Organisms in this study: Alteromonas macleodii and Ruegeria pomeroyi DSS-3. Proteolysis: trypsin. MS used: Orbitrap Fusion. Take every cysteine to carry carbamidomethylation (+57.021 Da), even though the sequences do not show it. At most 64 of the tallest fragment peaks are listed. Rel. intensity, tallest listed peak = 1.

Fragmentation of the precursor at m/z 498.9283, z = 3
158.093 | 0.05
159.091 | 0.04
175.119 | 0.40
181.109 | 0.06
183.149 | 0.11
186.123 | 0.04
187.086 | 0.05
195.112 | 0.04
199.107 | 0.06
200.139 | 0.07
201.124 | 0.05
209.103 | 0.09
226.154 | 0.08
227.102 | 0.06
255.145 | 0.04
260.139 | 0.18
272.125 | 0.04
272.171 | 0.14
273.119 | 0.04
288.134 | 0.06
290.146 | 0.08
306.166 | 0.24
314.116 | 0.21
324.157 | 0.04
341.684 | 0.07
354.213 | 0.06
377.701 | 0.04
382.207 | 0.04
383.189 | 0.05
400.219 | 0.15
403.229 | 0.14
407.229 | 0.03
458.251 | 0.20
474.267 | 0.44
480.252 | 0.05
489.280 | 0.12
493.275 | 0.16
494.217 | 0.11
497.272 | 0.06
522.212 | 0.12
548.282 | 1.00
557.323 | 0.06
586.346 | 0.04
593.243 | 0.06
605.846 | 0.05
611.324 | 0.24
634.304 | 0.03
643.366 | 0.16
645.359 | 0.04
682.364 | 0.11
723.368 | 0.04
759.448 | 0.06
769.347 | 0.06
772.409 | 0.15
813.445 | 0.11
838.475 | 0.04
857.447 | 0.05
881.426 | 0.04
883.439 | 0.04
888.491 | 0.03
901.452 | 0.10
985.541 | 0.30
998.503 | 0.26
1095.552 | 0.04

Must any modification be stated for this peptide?
No modifications to list.

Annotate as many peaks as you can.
{"158.09": "y(1)-NH3", "159.09": "imm. W", "175.12": "y(1)", "186.12": "internal GK", "195.11": "internal PP", "199.11": "internal PE-CO", "227.10": "internal PE", "255.15": "y(2)-NH3", "272.13": "internal VGD", "272.17": "y(2)", "324.16": "internal PPE", "377.70": "y(6)-H2O++", "382.21": "b(4)-H2O", "383.19": "b(4)-NH3", "400.22": "b(4)", "458.25": "y(3)", "497.27": "b(5)", "548.28": "y(9)++", "586.35": "y(4)", "634.30": "y(11)++", "643.37": "y(5)", "723.37": "b(7)", "772.41": "y(6)", "883.44": "y(7)-H2O", "901.45": "y(7)", "998.50": "y(8)", "1095.55": "y(9)"}

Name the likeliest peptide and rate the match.
* KVGDPPEEGKWPR [99%]

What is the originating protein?
Uncharacterized protein (SPO2723, Q5LPX3, Ruegeria pomeroyi), residues 465 to 477.

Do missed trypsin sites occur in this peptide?
The peptide has 2, after K1 and K10.

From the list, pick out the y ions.
y1, y2, y3, y4, y5, y6, y7, y8, y9 and y11.